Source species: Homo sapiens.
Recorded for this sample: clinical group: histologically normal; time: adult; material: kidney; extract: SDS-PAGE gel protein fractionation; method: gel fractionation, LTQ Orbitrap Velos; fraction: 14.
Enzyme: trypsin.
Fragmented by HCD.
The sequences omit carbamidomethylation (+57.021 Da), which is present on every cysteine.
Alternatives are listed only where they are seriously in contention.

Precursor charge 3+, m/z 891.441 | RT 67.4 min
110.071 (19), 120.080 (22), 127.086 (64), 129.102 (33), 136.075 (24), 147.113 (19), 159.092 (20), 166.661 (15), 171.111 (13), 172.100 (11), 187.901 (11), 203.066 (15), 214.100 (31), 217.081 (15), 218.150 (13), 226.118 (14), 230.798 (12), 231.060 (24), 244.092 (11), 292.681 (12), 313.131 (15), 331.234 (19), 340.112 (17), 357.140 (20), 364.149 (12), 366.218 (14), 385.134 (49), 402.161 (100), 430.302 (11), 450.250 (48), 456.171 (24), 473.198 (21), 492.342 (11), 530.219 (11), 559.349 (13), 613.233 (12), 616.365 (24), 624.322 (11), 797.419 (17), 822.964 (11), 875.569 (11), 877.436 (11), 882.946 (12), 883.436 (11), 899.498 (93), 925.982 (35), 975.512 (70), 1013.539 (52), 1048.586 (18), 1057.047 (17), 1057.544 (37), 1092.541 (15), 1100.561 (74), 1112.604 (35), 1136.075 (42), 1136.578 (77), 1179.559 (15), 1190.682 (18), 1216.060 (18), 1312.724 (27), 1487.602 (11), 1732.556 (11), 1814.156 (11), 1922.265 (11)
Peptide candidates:
  DDK(+43.01)ASYVAWGHSTVVNPWGEVLAK (0.70)
  (+43.01)-DDKASYVAWGHSTVVNPWGEVLAK (0.30)
Positional isomers that this scan does not fully resolve.
Protein: Omega-amidase NIT2 (NIT2, Q9NQR4)
Position in protein: 211-234
Assignments, taking the likeliest candidate:
110.071  Imm-H
129.102  y1-H2O
136.075  Imm-Y
147.113  y1
159.092  Imm-W
171.111  int. VA
203.066  a2
218.150  y2
231.060  b2
331.234  y3
385.134  b3-NH3
402.161  b3
430.302  y4
450.250  y8²⁺
456.171  b4-NH3
473.198  b4
559.349  y5
616.365  y6
797.419  y15²⁺
899.498  y8
925.982  y17²⁺
975.512  y18²⁺
1013.539  y9
1057.047  y19²⁺
1057.544  y19²⁺ isotope
1100.561  y20²⁺
1112.604  y10
1136.075  y21²⁺
1136.578  y21²⁺ isotope
1312.724  y12